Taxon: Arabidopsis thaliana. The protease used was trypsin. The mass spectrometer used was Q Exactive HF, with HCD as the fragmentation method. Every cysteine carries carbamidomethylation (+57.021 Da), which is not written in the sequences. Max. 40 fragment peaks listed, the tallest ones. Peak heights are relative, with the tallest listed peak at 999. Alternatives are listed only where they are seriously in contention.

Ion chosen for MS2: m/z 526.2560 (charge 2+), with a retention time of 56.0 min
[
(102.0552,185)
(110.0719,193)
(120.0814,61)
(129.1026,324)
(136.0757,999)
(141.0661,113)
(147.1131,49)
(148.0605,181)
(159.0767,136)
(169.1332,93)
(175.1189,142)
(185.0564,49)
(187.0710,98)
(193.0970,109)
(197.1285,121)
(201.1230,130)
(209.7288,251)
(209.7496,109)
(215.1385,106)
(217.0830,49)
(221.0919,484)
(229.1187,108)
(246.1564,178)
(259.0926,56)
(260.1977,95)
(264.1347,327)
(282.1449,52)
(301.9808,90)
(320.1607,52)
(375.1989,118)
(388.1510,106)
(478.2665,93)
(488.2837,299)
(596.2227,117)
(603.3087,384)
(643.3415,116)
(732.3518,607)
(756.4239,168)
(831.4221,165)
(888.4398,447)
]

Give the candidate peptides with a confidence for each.
YGVEDIEAR
How sure: 0.99

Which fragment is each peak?
ion	m/z
imm E	102.0552
imm Y	136.0757
y1	175.1189
a2	193.0970
internal VE-CO	201.1230
b2	221.0919
internal VE	229.1187
y2	246.1564
b3	320.1607
y3	375.1989
y4	488.2837
y5	603.3087
y6	732.3518
y7	831.4221
y8	888.4398

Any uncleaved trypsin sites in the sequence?
Missed sites: 0.

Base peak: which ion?
The ion observed at m/z 136.0757 is imm Y. It represents the immonium ion of tyrosine.